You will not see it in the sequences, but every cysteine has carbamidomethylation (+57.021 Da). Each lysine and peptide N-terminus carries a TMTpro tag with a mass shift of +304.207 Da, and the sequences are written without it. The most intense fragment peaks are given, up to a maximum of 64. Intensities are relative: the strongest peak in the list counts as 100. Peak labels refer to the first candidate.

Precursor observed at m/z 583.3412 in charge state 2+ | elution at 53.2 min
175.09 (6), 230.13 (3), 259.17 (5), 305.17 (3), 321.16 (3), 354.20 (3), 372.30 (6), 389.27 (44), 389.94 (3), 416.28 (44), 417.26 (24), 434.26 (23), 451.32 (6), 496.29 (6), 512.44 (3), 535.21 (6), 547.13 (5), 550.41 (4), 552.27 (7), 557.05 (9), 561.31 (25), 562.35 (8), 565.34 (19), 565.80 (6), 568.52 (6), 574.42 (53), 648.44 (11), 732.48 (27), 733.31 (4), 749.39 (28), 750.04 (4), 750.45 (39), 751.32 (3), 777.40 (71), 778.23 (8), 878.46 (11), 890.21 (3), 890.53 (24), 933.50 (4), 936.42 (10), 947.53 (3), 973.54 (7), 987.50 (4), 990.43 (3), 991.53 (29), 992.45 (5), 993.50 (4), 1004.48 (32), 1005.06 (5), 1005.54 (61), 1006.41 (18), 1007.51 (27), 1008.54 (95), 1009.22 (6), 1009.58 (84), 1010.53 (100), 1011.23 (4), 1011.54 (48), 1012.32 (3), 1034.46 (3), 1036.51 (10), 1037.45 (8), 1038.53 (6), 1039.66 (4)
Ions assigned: 175.09 is y1 +R, 389.27 is y3 +LT, 732.48 is y6 +TIE, 434.26 is b1 +E, 535.21 is b2 +T, 648.44 is b3 +I, 777.40 is b4 +E, 890.53 is b5 +L, 991.53 is b6 +T, 259.17 is y2-NH3, 372.30 is y3-NH3, 973.54 is b6-H2O, 574.42 is p-H2O(2+), 733.31 is y6 isotope, 778.23 is b4 isotope, 992.45 is b6 isotope
Match: ETIELTR
Confidence: 0.99
Close rivals: n/a
Modifications: only the fixed ones | Calculated monoisotopic mass: 1164.6675 Da | Cleavages seen: 6 of 6 | Taxon: Streptomyces formicae

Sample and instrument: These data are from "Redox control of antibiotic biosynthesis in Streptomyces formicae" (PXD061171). Species sampled: Streptomyces formicae. Sample conditions: material: whole-cell biomass; medium: SFM agar; time: 5 days growth. enzyme=trypsin. Which instrument and fragmentation? Orbitrap Eclipse and CID. Fragment masses are of low resolution, good to about 0.5 m/z.